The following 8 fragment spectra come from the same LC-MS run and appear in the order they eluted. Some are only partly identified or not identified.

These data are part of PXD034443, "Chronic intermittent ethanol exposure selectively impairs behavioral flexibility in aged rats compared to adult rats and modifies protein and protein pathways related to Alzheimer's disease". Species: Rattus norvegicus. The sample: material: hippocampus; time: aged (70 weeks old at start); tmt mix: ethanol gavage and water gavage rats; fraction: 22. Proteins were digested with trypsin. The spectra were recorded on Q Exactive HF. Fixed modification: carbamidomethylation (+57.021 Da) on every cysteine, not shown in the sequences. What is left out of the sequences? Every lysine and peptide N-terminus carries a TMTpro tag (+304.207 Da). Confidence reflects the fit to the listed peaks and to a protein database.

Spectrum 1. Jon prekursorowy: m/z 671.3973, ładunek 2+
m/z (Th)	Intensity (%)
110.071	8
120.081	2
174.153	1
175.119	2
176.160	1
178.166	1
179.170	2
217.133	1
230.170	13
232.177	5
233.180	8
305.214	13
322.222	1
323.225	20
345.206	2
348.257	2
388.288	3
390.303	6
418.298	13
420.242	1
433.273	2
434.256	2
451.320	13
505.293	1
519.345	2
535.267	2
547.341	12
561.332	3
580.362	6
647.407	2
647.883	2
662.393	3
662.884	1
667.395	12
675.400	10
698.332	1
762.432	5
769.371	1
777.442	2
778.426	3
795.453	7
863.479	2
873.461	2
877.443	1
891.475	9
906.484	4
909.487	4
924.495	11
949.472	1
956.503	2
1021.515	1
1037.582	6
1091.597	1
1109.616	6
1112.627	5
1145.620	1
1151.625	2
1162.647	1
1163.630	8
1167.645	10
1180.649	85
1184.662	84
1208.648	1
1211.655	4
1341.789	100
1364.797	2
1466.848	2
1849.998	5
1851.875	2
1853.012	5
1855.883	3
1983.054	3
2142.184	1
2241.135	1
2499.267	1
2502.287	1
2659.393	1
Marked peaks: 451.320 [y1 +K] | 580.362 [y2 +E] | 795.453 [y5 +GSA] | 924.495 [y6 +E] | 418.298 [b1 +L] | 547.341 [b2 +E] | 762.432 [b5 +GSA] | 891.475 [b6 +E] | 777.442 [y5-H2O] | 778.426 [y5-NH3] | 906.484 [y6-H2O] | 873.461 [b6-H2O] | 390.303 [a1] | 519.345 [a2] | 863.479 [a6] | 662.393 [prec-H2O++] | 662.884 [prec-NH3++] | 1341.789 [prec] | 305.214 [whole tag]
Suggested sequence: LEGSAEK
Probability correct: 0.60
Other candidates: none of these [0.40]
Neutral mass: 1340.780 Da

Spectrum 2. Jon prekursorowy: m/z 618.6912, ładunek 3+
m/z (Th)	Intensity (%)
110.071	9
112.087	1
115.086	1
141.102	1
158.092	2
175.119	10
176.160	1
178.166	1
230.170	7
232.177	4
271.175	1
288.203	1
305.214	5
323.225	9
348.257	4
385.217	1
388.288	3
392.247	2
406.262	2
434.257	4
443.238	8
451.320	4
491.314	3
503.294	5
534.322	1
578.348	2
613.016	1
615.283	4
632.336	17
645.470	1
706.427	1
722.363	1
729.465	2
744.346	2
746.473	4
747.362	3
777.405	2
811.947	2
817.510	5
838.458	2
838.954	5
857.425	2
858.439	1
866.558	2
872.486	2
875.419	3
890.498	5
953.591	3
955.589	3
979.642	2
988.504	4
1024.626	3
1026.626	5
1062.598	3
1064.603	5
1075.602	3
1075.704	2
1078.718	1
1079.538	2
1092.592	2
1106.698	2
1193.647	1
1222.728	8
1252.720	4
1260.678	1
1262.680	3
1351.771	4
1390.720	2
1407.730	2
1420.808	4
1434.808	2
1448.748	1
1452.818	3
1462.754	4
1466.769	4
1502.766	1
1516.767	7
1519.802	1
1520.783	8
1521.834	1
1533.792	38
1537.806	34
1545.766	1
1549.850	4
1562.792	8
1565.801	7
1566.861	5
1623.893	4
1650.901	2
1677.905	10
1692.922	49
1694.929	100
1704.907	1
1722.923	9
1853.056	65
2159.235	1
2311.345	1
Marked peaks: 175.119 [y1 +R] | 288.203 [y2 +L] | 503.294 [y4 +TN] | 632.336 [y5 +E] | 747.362 [y6 +D] | 875.419 [y7 +Q] | 988.504 [y8 +L] | 1420.808 [y9 +K] | 434.257 [b1 +Q(deam)] | 866.558 [b2 +K] | 979.642 [b3 +L] | 1222.728 [b5 +QD] | 1351.771 [b6 +E] | 1452.818 [b7 +T] | 1566.861 [b8 +N] | 158.092 [y1-NH3] | 271.175 [y2-NH3] | 385.217 [y3-NH3] | 1434.808 [b7-H2O] | 406.262 [a1] | 613.016 [prec-NH3+++] | 112.087 [R-NH3 immonium] | 305.214 [whole tag]
Suggested sequence: Q(deam)KLQDETNLR
Probability correct: 0.90
Other candidates: n/a
Mods: deamidation on Q1 | Theoretical neutral mass: 1853.0504 Da | Bond coverage: 9 of 9 | Neutral mass: 1853.052 Da

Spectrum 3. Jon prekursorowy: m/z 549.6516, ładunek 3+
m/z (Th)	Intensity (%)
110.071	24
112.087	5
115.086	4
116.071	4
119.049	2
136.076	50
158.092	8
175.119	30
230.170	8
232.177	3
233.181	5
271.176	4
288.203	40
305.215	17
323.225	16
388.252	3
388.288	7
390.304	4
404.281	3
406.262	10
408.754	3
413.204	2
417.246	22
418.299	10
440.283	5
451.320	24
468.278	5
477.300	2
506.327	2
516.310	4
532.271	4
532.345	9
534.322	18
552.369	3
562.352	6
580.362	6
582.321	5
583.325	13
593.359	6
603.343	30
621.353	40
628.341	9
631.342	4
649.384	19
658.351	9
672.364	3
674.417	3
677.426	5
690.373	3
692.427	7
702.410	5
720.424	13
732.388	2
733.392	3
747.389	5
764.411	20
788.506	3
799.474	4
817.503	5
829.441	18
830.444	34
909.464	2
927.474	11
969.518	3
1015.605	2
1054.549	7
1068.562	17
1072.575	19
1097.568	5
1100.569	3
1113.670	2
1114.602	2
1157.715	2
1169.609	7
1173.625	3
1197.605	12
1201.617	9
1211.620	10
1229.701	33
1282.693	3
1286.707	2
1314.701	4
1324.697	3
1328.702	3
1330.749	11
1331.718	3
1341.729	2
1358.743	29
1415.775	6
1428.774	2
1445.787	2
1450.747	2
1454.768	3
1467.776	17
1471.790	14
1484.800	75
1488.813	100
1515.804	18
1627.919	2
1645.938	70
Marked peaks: 175.119 [y1 +R] | 288.203 [y2 +L] | 417.246 [y3 +E] | 532.271 [y4 +D] | 631.342 [y5 +V] | 732.388 [y6 +T] | 829.441 [y7 +P] | 418.299 [b1 +L] | 532.345 [b2 +N] | 408.754 [b4++ +QR] | 1113.670 [b7 +PTV] | 158.092 [y1-NH3] | 271.176 [y2-NH3] | 799.474 [b4-NH3] | 390.304 [a1] | 112.087 [R-NH3 immonium] | 305.215 [whole tag] | 733.392 [y6 M+1] | 830.444 [y7 M+1]
Suggested sequence: LNQRPTVDELR picked at isotope +2
Probability correct: 0.90
Other candidates: n/a
Mods: only the fixed ones | Theoretical neutral mass: 1643.9280 Da | Bond coverage: 9 of 10 | Neutral mass: 1645.933 Da (M+2 peak)

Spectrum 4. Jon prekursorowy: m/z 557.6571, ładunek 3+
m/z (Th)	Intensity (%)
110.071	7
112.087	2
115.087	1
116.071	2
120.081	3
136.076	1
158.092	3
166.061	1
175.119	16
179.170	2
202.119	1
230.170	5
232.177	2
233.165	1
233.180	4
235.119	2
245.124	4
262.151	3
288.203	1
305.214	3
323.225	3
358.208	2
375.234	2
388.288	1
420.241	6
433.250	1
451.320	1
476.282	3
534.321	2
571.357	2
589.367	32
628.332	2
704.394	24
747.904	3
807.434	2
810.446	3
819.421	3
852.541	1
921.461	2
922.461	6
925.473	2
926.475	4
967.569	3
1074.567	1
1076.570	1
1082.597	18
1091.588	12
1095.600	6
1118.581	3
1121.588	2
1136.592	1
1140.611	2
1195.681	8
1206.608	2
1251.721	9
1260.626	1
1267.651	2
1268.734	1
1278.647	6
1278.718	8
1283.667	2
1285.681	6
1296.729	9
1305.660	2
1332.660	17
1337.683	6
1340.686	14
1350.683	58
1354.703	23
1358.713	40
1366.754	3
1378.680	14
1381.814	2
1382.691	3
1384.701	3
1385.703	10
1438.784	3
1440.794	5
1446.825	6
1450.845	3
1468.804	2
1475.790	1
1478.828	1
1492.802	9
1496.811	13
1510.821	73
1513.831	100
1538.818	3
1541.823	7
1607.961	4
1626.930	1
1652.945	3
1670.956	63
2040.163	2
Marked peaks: 175.119 [y1 +R] | 262.151 [y2 +S] | 375.234 [y3 +L] | 476.282 [y4 +T] | 589.367 [y5 +L] | 704.394 [y6 +D] | 819.421 [y7 +D] | 1251.721 [y8 +K] | 420.241 [b1 +N(deam)] | 852.541 [b2 +K] | 967.569 [b3 +D] | 1082.597 [b4 +D] | 1195.681 [b5 +L] | 1296.729 [b6 +T] | 158.092 [y1-NH3] | 245.124 [y2-NH3] | 358.208 [y3-NH3] | 571.357 [y5-H2O] | 1278.718 [b6-H2O] | 1478.828 [b8-H2O] | 1268.734 [a6] | 1670.956 [prec] | 112.087 [R-NH3 immonium] | 305.214 [whole tag]
Suggested sequence: N(deam)KDDLTLSR
Probability correct: 0.99
Other candidates: n/a
Mods: deamidation on N1 | Theoretical neutral mass: 1669.9496 Da | Bond coverage: 8 of 8 | Neutral mass: 1669.949 Da

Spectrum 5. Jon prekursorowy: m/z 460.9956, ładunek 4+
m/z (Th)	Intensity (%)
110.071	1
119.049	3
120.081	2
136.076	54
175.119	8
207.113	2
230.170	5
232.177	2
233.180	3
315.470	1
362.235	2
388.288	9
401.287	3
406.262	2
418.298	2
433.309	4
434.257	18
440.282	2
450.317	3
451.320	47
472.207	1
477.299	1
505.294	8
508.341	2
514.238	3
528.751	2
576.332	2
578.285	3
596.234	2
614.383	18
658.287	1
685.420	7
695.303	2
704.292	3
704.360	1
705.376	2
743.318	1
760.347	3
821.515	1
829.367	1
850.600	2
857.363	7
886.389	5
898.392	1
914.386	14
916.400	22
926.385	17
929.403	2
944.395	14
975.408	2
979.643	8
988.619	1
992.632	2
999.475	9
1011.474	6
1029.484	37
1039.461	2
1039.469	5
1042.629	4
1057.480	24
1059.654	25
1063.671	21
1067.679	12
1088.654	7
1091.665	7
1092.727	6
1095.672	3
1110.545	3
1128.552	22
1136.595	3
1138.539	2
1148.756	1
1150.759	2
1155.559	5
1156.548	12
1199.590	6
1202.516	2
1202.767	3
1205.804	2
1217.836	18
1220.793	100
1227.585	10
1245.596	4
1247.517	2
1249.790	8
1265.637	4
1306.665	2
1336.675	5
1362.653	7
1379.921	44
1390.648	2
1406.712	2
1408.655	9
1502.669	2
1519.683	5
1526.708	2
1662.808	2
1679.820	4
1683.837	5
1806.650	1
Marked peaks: 451.320 [y1 +K] | 614.383 [y2 +Y] | 685.420 [y3 +A] | 1265.637 [y8] | 1336.675 [y9 +A] | 704.360 [y10++ +A] | 434.257 [b1 +E] | 505.294 [b2 +A] | 576.332 [b3 +A] | 743.318 [b4 +E(ca)] | 857.363 [b5 +N] | 944.395 [b6 +S] | 1057.480 [b7 +L] | 1156.548 [b8 +V] | 1227.585 [b9 +A] | 1390.648 [b10 +Y] | 433.309 [y1-H2O] | 926.385 [b6-H2O] | 1039.469 [b7-H2O] | 1138.539 [b8-H2O] | 406.262 [a1] | 477.299 [a2] | 829.367 [a5] | 916.400 [a6] | 1029.484 [a7] | 1128.552 [a8] | 1199.590 [a9] | 1362.653 [a10] | 136.076 [Y immonium]
Suggested sequence: EAAENSLVAYK, carrying a calcium ion in place of two protons (+37.947 Da) at an undetermined site
Probability correct: 0.90
Other candidates: n/a
Neutral mass: 1839.953 Da

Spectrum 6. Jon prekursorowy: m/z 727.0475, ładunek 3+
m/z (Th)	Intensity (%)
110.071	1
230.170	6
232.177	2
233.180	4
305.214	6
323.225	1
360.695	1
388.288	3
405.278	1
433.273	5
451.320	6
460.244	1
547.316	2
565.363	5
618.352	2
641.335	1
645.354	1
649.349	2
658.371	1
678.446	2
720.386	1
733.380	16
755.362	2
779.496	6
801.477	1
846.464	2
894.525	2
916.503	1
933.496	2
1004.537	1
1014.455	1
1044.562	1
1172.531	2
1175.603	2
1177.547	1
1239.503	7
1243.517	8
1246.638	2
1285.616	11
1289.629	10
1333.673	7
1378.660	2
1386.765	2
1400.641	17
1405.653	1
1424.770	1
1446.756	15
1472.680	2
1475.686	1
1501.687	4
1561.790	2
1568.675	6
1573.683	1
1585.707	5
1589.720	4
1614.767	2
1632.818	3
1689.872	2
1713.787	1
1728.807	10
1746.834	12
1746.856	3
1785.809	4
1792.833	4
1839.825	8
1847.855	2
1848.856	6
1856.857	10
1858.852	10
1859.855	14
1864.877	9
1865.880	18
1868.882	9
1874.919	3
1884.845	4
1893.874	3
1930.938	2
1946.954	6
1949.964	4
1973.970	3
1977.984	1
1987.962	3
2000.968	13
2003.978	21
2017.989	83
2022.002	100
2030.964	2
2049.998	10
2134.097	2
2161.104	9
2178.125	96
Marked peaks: 451.320 [y1 +K] | 565.363 [y2 +N] | 678.446 [y3 +I] | 779.496 [y4 +T] | 916.503 [y5 +D(na)] | 1044.562 [y6 +Q] | 1175.603 [y7 +M] | 1246.638 [y8 +A] | 1333.673 [y9 +S] | 1446.756 [y10 +I] | 1561.790 [y11 +D] | 1632.818 [y12 +A] | 1746.856 [y13 +N] | 433.273 [b1 +Q] | 547.316 [b2 +N] | 618.352 [b3 +A] | 733.380 [b4 +D] | 846.464 [b5 +I] | 933.496 [b6 +S] | 1004.537 [b7 +A] | 1400.641 [b10 +MQD(na)] | 1501.687 [b11 +T] | 1614.767 [b12 +I] | 1728.807 [b13 +N] | 405.278 [a1] | 305.214 [whole tag]
Suggested sequence: QNADISAMQDTINK with a sodium ion in place of a proton (+21.982 Da) (unlocalised)
Probability correct: 0.90
Other candidates: n/a
Neutral mass: 2178.121 Da

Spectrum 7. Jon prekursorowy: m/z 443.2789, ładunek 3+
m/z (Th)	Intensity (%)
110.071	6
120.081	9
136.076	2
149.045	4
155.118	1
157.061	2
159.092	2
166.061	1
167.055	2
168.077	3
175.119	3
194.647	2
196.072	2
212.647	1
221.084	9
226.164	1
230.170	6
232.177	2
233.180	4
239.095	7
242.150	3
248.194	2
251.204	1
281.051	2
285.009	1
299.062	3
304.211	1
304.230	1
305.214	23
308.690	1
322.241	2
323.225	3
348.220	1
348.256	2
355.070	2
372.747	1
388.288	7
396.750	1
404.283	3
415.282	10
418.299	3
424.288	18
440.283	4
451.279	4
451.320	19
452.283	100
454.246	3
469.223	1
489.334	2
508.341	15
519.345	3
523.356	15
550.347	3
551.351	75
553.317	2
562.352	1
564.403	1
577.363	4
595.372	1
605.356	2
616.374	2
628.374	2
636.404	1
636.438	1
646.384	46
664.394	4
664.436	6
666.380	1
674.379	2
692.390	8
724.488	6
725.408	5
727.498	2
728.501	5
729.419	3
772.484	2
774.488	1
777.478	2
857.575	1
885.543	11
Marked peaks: 451.320 [y1 +K] | 226.164 [y1++] | 508.341 [y2 +G] | 595.372 [y3 +S] | 664.394 [y4 +S(-h2o)] | 777.478 [y5 +L] | 452.283 [b1 +F] | 551.351 [b2 +V] | 664.436 [b3 +L] | 577.363 [y3-H2O] | 646.384 [y4-H2O] | 424.288 [a1] | 523.356 [a2] | 636.438 [a3] | 157.061 [int. S(-h2o)S] | 120.081 [F immonium] | 305.214 [whole tag]
Suggested sequence: FVLS(-h2o)SGK
Probability correct: 0.70
Other candidates: FVLSS(-h2o)GK [0.20]
Neutral mass: 1326.815 Da

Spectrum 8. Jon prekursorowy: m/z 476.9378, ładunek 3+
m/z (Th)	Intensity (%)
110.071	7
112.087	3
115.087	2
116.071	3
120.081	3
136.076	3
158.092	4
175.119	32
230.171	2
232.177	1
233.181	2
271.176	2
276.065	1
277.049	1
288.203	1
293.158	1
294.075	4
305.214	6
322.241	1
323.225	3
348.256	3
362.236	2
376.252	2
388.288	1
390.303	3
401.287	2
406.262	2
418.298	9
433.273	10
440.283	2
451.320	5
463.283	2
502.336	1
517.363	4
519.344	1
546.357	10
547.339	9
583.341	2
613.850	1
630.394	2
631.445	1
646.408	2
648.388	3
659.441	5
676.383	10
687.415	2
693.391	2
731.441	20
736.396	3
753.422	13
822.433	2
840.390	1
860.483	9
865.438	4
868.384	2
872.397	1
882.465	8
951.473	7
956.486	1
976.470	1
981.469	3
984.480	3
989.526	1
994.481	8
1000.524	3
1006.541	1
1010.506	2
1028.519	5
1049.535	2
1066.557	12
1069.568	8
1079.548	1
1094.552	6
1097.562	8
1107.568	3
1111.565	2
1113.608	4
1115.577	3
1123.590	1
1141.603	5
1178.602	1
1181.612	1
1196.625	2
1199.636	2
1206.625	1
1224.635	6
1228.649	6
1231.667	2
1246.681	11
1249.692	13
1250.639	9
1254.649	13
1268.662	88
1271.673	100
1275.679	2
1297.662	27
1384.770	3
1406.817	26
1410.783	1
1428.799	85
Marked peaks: 175.119 [y1 +R] | 288.203 [y2 +L] | 401.287 [y3 +L] | 502.336 [y4 +T] | 630.394 [y5 +Q] | 731.441 [y6 +T] | 882.465 [y7 +E(na)] | 418.298 [b1 +L] | 547.339 [b2 +E] | 1028.519 [b6] | 1141.603 [b7 +L] | 158.092 [y1-NH3] | 271.176 [y2-NH3] | 865.438 [y7-NH3] | 994.481 [y8-NH3] | 1010.506 [b6-H2O] | 1123.590 [b7-H2O] | 390.303 [a1] | 519.344 [a2] | 1000.524 [a6] | 1113.608 [a7] | 1428.799 [prec] | 112.087 [R-NH3 immonium] | 305.214 [whole tag]
Suggested sequence: LEETQTLLR, carrying a sodium ion in place of a proton (+21.982 Da) at an undetermined site
Probability correct: 0.90
Other candidates: n/a
Neutral mass: 1427.792 Da